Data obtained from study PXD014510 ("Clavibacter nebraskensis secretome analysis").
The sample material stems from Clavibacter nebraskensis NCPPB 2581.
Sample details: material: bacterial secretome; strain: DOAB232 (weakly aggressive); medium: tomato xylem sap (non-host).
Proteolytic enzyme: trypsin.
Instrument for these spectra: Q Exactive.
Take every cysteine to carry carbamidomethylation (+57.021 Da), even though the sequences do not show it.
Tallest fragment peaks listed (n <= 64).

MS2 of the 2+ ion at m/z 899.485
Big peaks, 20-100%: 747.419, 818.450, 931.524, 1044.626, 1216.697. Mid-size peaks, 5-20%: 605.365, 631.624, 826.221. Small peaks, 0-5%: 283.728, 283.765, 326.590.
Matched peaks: 747.42 y7 | 818.45 y8 | 931.52 y9 | 1044.63 y10 | 1216.70 y12
Candidate: MSSYITALIAGPYGVVR - fairly confident, 90%
Mods: none | Molecular formula: C82H132N20O23S | Calculated mass: 1796.9495 Da | Cleavages seen: 5 of 16 | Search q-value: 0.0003 | Protein match: Aminopeptidase N (pepN, A0AAI9EKE0) | Position in protein: 185-201 | Taxon: Clavibacter nebraskensis | Observed mass: 1796.955 Da